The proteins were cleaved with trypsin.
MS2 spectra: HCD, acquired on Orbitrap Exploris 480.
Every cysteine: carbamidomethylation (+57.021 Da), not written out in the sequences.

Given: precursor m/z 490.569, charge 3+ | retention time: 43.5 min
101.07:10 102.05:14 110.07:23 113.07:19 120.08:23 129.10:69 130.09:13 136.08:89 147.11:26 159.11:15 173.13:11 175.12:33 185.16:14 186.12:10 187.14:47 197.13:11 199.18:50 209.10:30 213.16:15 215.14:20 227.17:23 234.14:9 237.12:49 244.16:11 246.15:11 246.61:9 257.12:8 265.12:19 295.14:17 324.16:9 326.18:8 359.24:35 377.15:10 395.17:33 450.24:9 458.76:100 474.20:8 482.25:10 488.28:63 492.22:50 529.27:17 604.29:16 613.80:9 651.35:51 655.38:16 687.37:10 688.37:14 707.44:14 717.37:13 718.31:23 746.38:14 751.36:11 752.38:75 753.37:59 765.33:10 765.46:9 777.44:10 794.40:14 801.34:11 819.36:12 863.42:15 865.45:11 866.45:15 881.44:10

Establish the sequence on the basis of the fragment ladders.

The 3+ precursor at m/z 490.569 corresponds to a neutral mass of 1468.685 Da.

With water plus a proton (19.018) as the starting point, the y ladder from the C-terminus reads:
y1 175.12: +156.10 = R
y2 246.15: +71.03 = A
y3 359.24: +113.09 = L/I
y4 488.28: +129.04 = E
y5 651.35: +163.07 = Y
y7 881.44: +230.09 = possibly E + T, or M + V
What remains between the final y ion and the whole peptide (MH+)? 588.25 = unidentified residues

b ladder as read from the N-terminus, with a proton (1.007) as the base:
b2 209.10: +208.09 = possibly A + H
b(n) 395.17: +186.07 = possibly W, or A + D, or E + G
b(n) 492.22: +97.05 = P
b(n) 718.31: +226.09 = possibly E + P
b(n) 819.36: +101.05 = T

b 492.22 plus y 881.44 differs from the neutral mass plus two protons by 97.04 = P
b 718.31 plus y 881.44 differs from the neutral mass plus two protons by 129.05 = E

From these steps alone: [208.09 Da][186.07 Da]PPETYELAR. I and L are not distinguished.

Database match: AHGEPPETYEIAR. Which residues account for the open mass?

208.09 Da is AH, whose residues add up to 208.096.
186.07 Da is GE, whose residues add up to 186.064.
Its calculated mass is 1468.695 Da, and the precursor gives 1468.685.

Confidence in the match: 99%
Explained peaks: y1 at 175.12, y2 at 246.15, y3 at 359.24, y4 at 488.28, y5 at 651.35, y5^2+ at 326.18, y7 at 881.44, b2 at 209.10, b4 at 395.17, b5 at 492.22, b5^2+ at 246.61, b6^2+ at 295.14, b7 at 718.31, b8 at 819.36, y7-18 at 863.42, y9-18^2+ at 529.27, b5-18 at 474.20, int. TY-28 at 237.12, int. TY at 265.12, immonium E at 102.05, immonium H at 110.07, immonium Y at 136.08